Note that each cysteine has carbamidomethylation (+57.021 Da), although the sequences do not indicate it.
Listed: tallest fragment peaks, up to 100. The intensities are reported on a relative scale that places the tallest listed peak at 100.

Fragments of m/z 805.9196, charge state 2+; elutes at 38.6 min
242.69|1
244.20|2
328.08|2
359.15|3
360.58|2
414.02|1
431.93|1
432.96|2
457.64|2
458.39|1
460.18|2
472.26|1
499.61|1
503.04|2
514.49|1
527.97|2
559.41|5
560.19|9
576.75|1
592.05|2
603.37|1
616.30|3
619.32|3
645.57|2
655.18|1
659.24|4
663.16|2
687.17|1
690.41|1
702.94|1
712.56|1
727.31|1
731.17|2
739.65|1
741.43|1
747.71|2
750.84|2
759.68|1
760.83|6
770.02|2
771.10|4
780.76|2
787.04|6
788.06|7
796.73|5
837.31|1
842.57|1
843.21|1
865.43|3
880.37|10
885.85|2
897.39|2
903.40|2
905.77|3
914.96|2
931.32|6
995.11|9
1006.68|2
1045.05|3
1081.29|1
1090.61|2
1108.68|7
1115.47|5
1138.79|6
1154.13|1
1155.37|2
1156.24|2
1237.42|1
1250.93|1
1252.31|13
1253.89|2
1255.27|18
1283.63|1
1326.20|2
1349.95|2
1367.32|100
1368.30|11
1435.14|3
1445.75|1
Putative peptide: GGVAAFIDAEHALDPK
Certainty: near certain
Close rivals: none
Formula: C72H111N19O23
Monoisotopic mass: 1609.8100 Da
Precursor error: +9.1 ppm
Bond coverage: 6 of 15
Protein's organism: Trichococcus patagoniensis
Neutral mass: 1609.825 Da
Order not shown by the fragments: G1-A5, F6-I7, A9-E10, H11-L13, P15-K16
Fragment annotation: 359.15 y3 +DPK, 880.37 y8, 995.11 y9 +D, 1255.27 y11 +FI, 616.30 b7, 731.17 b8 +D, 931.32 b10 +AE, 1252.31 b13 +HAL, 1367.32 b14 +D, 663.16 y6-NH3, 619.32 y11-H2O 2+, 796.73 p-H2O 2+, 1368.30 b14 isotope

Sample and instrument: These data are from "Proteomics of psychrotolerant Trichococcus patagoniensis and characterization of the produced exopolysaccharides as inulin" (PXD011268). The origin of the sample is Trichococcus patagoniensis. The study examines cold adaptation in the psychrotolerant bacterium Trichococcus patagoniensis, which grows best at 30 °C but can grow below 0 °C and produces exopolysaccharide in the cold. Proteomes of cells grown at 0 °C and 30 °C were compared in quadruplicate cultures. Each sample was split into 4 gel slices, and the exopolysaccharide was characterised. Protease: trypsin. Tandem mass spectra were obtained on LTQ Orbitrap by means of CID fragmentation. Fragments were measured at unit resolution, so match them within 0.5 m/z.